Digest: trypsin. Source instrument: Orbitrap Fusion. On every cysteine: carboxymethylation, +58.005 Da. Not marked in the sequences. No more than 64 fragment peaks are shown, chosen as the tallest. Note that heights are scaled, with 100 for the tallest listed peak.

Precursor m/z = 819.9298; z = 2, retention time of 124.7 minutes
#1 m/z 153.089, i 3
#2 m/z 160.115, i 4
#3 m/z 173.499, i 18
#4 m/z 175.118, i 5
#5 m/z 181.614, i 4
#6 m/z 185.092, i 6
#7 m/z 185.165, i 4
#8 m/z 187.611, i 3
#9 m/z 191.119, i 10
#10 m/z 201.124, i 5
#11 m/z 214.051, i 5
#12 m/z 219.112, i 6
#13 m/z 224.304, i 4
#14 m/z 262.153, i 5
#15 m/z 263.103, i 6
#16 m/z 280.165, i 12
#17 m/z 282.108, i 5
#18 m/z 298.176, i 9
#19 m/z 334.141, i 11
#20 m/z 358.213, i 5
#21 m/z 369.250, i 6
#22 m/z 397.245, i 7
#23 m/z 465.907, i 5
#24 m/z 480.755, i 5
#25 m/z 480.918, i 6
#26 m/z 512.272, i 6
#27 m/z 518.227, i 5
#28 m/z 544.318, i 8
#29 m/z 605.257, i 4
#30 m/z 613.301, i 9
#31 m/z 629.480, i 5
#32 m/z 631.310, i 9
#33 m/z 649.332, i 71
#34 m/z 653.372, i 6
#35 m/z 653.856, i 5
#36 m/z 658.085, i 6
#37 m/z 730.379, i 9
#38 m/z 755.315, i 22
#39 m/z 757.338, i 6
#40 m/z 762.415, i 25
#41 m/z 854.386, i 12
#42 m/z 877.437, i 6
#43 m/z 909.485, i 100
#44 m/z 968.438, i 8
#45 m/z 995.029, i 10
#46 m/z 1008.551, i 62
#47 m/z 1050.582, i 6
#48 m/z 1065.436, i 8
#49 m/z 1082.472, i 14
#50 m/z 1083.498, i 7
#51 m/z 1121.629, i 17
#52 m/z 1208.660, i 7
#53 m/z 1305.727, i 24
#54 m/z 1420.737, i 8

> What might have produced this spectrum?
* AFDPSLVFIPTEFR | very high, 99%

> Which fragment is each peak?
175.12 (y1), 185.09 (internal PS), 191.12 (a2), 201.12 (internal SL), 219.11 (b2), 263.10 (internal FD), 280.17 (internal PSL-H2O), 298.18 (internal PSL), 334.14 (b3), 358.21 (internal FIP), 397.25 (internal PSLV), 518.23 (b5), 544.32 (internal PSLVF), 613.30 (b6-H2O), 631.31 (b6), 649.33 (y5), 653.37 (y11 2+), 730.38 (b7), 762.42 (y6), 877.44 (b8), 909.49 (y7), 1008.55 (y8), 1121.63 (y9), 1208.66 (y10), 1305.73 (y11), 1420.74 (y12)

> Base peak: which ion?
At m/z 909.485: y7, corresponding to the last 7 residues (FIPTEFR), charge 1+.

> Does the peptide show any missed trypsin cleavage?
No missed cleavages.

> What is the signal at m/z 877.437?
That peak, m/z 877.437, is b8: the first 8 residues (AFDPSLVF), charge 1+.

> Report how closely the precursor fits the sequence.
Expected m/z 819.9299; deviation -0.2 ppm.